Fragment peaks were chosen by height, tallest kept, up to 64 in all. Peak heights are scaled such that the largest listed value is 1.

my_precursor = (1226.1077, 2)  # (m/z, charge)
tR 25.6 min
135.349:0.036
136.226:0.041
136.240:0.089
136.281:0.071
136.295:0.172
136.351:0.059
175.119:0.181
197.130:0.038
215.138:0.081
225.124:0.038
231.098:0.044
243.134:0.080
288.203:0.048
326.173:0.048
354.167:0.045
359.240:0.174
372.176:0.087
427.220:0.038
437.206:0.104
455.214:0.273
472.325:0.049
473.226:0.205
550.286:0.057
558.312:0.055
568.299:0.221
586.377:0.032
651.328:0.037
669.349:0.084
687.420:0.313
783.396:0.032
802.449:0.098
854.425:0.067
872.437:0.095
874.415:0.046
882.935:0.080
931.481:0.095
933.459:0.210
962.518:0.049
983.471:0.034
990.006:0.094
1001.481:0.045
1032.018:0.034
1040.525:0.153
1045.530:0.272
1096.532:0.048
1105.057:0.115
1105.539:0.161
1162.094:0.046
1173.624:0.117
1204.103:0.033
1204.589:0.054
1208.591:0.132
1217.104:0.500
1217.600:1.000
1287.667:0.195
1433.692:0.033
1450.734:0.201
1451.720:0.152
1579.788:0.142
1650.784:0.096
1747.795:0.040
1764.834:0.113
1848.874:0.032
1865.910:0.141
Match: EIETITNAEYNKNEDTNIAIR
Match confidence: secure
Molecular formula: C103H167N29O40 | Theoretical neutral mass: 2450.1925 Da | Precursor mass error: +3.4 ppm | Share of listed intensity explained: 80% | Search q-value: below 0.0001 | Species: Cellulophaga lytica | Residues the ladder does not order: E1-I2
Peak assignments: 175.12 [y1]; 288.20 [y2]; 359.24 [y3]; 472.33 [y4]; 586.38 [y5]; 687.42 [y6]; 802.45 [y7]; 931.48 [y8]; 1045.53 [y9]; 1173.62 [y10]; 1287.67 [y11]; 1450.73 [y12]; 1579.79 [y13]; 1650.78 [y14]; 1764.83 [y15]; 882.94 [y15 2+]; 1865.91 [y16]; 933.46 [y16 2+]; 990.01 [y17 2+]; 1040.53 [y18 2+]; 1105.06 [y19 2+]; 243.13 [b2]; 372.18 [b3]; 473.23 [b4]; 872.44 [b8]; 1001.48 [b9]; 1433.69 [y12-NH3]; 874.42 [y15-NH3 2+]; 1848.87 [y16-NH3]; 1032.02 [y18-NH3 2+]; 1096.53 [y19-NH3 2+]; 225.12 [b2-H2O]; 354.17 [b3-H2O]; 455.21 [b4-H2O]; 568.30 [b5-H2O]; 669.35 [b6-H2O]; 783.40 [b7-H2O]; 854.43 [b8-H2O]; 983.47 [b9-H2O]; 1747.80 [b15-NH3]; 215.14 [a2]; 1217.10 [parent-H2O 2+]; 1217.60 [parent-NH3 2+]; 231.10 [int(ET)]

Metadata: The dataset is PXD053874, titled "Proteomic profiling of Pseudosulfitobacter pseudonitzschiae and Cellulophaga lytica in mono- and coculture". The study covers Cellulophaga lytica and Pseudosulfitobacter pseudonitzschiae. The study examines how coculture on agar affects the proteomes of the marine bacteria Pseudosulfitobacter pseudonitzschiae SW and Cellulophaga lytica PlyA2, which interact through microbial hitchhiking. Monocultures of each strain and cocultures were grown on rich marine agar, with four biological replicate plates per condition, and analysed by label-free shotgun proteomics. Conditions of this sample: material: cells from agar colonies; medium: RMAR agar (1.2% agar). Cleavage enzyme: trypsin. For these measurements the instrument was Orbitrap Exploris 480 and fragmentation was done by HCD.